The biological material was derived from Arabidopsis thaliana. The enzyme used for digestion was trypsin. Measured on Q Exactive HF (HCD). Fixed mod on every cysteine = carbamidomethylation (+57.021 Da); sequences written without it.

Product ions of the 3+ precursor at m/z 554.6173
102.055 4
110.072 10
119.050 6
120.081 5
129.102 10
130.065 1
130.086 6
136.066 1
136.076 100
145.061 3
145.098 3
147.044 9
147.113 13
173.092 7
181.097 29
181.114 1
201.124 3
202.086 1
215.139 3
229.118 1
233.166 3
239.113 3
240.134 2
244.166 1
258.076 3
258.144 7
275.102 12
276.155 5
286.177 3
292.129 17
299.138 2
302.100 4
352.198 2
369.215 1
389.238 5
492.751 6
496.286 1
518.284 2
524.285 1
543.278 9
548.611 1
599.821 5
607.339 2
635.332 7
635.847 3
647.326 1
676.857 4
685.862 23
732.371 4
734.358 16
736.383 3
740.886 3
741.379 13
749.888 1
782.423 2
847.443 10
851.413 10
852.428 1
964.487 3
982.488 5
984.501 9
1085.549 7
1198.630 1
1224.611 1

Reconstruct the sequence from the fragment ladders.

The 3+ precursor ion, m/z 554.6173, has neutral mass 1660.830 Da.

y series (read from the C-terminus; start 19.018, water plus a proton):
y1 147.113: +128.095 = K
y2 276.155: +129.042 = E
y3 389.238: +113.083 = L/I
y4 518.284: +129.046 = E
y5 647.326: +129.042 = E
y6 734.358: +87.032 = S
y7 847.443: +113.085 = L/I
y8 984.501: +137.058 = H
y9 1085.549: +101.048 = T
y10 1198.630: +113.081 = L/I
Interval from the last y ion to the full peptide (MH+): 463.21 = a gap (residues unknown)

These singly charged ions give only part of the sequence: [463.21]LTHLSEELEK. Mass does not tell L from I, so L stands for either.

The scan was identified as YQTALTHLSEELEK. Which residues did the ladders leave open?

463.21 = YQTA (calculated 463.207)
Calculated mass 1660.831 Da; observed 1660.830 Da.

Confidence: near certain
Peaks accounted for: 102.055: imm(E), 110.072: imm(H), 129.102: y1-H2O, 130.086: y1-NH3, 136.076: imm(Y), 145.098: int(TA-CO), 147.113: y1, 173.092: int(TA), 201.124: int(LS), 215.139: int(LT), 239.113: int(TH), 258.144: y2-H2O, 275.102: b2-NH3, 276.155: y2, 286.177: int(TAL), 292.129: b2, 352.198: int(LTH), 389.238: y3, 492.751: y8^2+, 518.284: y4, 543.278: y9^2+, 548.611: precursor-H2O^3+, 599.821: y10^2+, 635.332: y11^2+, 647.326: y5, 676.857: y12-H2O^2+, 685.862: y12^2+, 734.358: y6, 740.886: y13-H2O^2+, 741.379: y13-NH3^2+, 749.888: y13^2+, 847.443: y7, 984.501: y8, 1085.549: y9, 1198.630: y10